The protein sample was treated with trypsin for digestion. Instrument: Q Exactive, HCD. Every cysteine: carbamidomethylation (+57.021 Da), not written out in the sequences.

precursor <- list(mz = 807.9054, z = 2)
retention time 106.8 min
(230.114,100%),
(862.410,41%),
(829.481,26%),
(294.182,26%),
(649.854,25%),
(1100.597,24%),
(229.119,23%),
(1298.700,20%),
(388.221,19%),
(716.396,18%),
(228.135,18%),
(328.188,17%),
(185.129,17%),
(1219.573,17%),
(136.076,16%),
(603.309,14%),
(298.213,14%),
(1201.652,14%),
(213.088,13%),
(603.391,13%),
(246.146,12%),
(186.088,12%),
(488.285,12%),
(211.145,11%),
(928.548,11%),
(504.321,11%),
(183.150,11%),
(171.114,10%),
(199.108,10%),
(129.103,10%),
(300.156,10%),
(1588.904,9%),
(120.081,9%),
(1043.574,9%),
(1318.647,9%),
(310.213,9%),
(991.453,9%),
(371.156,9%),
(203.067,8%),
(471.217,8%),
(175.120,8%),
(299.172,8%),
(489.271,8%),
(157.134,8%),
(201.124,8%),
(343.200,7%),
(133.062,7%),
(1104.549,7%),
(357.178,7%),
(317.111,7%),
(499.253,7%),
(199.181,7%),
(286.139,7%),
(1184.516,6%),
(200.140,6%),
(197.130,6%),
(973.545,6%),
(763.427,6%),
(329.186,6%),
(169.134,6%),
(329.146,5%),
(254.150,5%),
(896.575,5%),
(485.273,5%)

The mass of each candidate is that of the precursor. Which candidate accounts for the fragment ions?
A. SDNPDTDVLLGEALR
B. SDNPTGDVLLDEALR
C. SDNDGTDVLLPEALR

The answer is B. Number of matched b and y ions: 7 for A, 13 for B and 6 for C.

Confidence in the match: 0.99
Annotated peaks:
- y1, 175.120
- y4, 488.285
- y5, 603.309
- y6, 716.396
- y7, 829.481
- y8, 928.548
- y9, 1043.574
- y10, 1100.597
- y11, 1201.652
- y12, 1298.700
- y12^2, 649.854
- b2, 203.067
- b3, 317.111
- internal DVL, 328.188
- internal PTGD, 371.156